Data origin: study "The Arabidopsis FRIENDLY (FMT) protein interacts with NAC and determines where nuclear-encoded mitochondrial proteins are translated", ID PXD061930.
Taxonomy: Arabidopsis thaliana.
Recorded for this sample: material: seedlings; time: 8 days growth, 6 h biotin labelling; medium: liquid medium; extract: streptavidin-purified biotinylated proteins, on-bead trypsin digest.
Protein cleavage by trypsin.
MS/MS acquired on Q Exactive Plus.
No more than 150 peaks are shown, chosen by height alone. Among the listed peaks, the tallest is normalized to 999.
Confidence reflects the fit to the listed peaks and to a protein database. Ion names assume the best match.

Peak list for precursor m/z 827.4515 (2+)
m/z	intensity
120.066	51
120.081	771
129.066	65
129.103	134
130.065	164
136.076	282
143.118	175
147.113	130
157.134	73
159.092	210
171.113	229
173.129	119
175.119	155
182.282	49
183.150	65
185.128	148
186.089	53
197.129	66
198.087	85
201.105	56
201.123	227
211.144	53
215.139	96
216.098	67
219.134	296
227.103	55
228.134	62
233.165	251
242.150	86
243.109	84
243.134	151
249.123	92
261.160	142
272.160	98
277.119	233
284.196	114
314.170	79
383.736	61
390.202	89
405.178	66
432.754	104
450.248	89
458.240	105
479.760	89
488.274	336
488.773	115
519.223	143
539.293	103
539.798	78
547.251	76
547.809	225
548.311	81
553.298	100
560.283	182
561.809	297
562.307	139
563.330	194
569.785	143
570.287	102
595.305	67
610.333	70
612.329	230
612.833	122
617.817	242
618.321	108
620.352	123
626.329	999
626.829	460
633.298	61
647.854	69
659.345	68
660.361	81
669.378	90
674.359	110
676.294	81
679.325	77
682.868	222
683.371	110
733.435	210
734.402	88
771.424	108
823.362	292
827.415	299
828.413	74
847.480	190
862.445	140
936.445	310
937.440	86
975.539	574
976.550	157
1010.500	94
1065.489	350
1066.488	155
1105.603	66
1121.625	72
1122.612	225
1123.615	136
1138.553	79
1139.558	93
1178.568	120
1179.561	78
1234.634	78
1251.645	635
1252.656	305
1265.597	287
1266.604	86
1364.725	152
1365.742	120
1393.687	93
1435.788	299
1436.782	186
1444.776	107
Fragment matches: [(120.07, "y1"), (219.13, "y2"), (171.11, "b2"), (242.15, "b3"), (450.25, "b5"), (563.33, "b6"), (620.35, "b7"), (733.44, "b8"), (847.48, "b9"), (975.54, "b10"), (488.27, "b10^2+"), (1122.61, "b11"), (561.81, "b11^2+"), (1251.65, "b12"), (626.33, "b12^2+"), (1364.73, "b13"), (682.87, "b13^2+"), (1435.79, "b14"), (201.12, "y2-H2O"), (272.16, "y3-H2O"), (479.76, "b10-NH3^2+"), (553.30, "b11-NH3^2+"), (1234.63, "b12-NH3"), (617.82, "b12-NH3^2+"), (674.36, "b13-NH3^2+"), (143.12, "a2"), (129.07, "internal GA"), (157.13, "internal LA-CO"), (185.13, "internal LA"), (215.14, "internal EL-CO"), (228.13, "internal LN"), (243.11, "internal NQ"), (243.13, "internal EL"), (249.12, "internal FE-CO"), (277.12, "internal FE"), (284.20, "internal LGL"), (314.17, "internal ELA"), (390.20, "internal FEL"), (405.18, "internal QFE"), (519.22, "internal NQFE"), (120.08, "immonium F"), (488.77, "b10^2+ M+1"), (562.31, "b11^2+ M+1"), (618.32, "b12-NH3^2+ M+1"), (626.83, "b12^2+ M+1"), (683.37, "b13^2+ M+1"), (976.55, "b10 M+1"), (1123.62, "b11 M+1"), (1252.66, "b12 M+1"), (1436.78, "b14 M+1")]
Proposed peptide: LGAAHLGLNQFELAVT
How sure: high, 99%
Mods: none
Elemental formula: C75H120N20O22
Share of listed intensity explained: 58%
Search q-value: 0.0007
Observed mass: 1652.888 Da